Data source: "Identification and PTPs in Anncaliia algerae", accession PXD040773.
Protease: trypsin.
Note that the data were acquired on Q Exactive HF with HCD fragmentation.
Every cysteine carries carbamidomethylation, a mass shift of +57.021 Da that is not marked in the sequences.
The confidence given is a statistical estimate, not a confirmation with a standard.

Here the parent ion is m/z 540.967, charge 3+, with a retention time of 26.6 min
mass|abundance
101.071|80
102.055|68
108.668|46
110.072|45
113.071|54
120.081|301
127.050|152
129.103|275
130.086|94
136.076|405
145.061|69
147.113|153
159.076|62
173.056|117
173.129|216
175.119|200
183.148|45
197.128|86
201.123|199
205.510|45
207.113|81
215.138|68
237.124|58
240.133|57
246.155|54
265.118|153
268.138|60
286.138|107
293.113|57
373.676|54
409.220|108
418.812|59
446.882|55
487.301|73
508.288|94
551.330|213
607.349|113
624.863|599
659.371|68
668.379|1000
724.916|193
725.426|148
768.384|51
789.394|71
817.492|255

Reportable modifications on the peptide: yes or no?
Negative.

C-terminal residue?
R, arginine.

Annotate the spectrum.
ion	m/z
y1+	175.119
y2+	246.155
y3+	409.220
y4+	508.288
y5+	607.349
y7+	817.492
y8++	487.301
y9++	551.330
y10++	624.863
y11++	668.379
y12++	724.916
b2+	173.056
b3+	286.138
y11-H2O++	659.371
a2+	145.061
int LS-CO	173.129
int LS	201.123
imm(Q)	101.071
imm(F)	120.081
imm(Y)	136.076

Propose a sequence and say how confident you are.
GDLSFQRPIVVYAR (confidence 99%)

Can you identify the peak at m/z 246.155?
The annotation at m/z 246.155 is y2+, which stands for the last 2 residues (AR), charge 1+.

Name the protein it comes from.
Large ribosomal subunit protein uL15/eL18 domain-containing protein (H312_02214, A0A059EZA4), residues 114 to 127.

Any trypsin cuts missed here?
None were missed.